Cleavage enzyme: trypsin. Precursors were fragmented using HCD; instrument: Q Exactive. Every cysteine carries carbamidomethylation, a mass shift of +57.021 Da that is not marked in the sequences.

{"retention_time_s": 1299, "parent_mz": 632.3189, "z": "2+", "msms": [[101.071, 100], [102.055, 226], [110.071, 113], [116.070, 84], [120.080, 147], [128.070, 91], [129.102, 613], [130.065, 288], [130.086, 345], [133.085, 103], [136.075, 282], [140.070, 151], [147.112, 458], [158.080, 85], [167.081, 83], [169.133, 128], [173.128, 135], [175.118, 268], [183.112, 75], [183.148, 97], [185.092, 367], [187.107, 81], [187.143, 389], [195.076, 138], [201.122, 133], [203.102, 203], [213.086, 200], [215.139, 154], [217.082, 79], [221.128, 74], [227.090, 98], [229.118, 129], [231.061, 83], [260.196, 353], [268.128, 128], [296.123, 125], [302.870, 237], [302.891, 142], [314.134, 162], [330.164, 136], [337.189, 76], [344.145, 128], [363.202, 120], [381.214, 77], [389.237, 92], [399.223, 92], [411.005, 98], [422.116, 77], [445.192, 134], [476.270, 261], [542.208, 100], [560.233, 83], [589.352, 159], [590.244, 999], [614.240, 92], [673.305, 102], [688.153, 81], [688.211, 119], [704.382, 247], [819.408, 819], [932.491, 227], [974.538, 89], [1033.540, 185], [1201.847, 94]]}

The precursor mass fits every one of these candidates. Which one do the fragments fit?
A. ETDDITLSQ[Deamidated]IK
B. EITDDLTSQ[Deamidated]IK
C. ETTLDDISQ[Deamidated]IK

Answer: C

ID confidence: firm
Annotation: 102.06 [a1]; 129.10 [y1-18]; 130.09 [y1-17]; 147.11 [y1]; 203.10 [a2]; 213.09 [b2-18]; 260.20 [y2]; 314.13 [b3-18]; 330.16 [internal TLD]; 344.15 [internal LDD]; 389.24 [y3]; 445.19 [internal TLDD]; 476.27 [y4]; 589.35 [y5]; 704.38 [y6]; 819.41 [y7]; 932.49 [y8]; 1033.54 [y9]